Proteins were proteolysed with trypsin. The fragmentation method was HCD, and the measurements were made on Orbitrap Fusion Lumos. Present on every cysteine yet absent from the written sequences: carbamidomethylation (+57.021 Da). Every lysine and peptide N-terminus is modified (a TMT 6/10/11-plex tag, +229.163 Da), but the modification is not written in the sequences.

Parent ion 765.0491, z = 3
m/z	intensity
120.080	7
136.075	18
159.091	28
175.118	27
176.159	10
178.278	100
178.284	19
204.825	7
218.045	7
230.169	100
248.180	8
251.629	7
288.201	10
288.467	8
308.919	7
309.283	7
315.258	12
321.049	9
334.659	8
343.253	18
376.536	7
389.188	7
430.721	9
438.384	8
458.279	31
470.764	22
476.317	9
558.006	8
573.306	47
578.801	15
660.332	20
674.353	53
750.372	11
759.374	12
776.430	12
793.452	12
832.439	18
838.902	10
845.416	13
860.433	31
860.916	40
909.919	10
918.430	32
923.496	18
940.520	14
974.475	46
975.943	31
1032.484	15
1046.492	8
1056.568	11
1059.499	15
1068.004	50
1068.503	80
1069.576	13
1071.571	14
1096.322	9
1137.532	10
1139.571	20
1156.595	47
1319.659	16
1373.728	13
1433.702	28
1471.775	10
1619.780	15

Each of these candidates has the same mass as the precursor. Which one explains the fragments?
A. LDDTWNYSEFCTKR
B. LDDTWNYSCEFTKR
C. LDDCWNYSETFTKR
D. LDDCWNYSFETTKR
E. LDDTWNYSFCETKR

The answer is A. Matches (b and y ions) = 20 for A, 18 for B, 7 for C, 7 for D and 18 for E.

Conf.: very high
Fragment annotation: 175.118 -> y1, 793.452 -> y4, 940.520 -> y5, 470.764 -> y5²⁺, 1156.595 -> y7, 578.801 -> y7²⁺, 1319.659 -> y8, 660.332 -> y8²⁺, 1433.702 -> y9, 1619.780 -> y10, 860.916 -> y11²⁺, 918.430 -> y12²⁺, 975.943 -> y13²⁺, 343.253 -> b1, 458.279 -> b2, 573.306 -> b3, 674.353 -> b4, 860.433 -> b5, 974.475 -> b6, 1137.532 -> b7, 776.430 -> y4-NH3, 923.496 -> y5-NH3, 1139.571 -> y7-NH3, 909.919 -> y12-NH3²⁺, 315.258 -> a1, 832.439 -> a5, 759.374 -> precursor-NH3³⁺, 120.080 -> immonium F, 136.075 -> immonium Y, 159.091 -> immonium W, 230.169 -> tag ion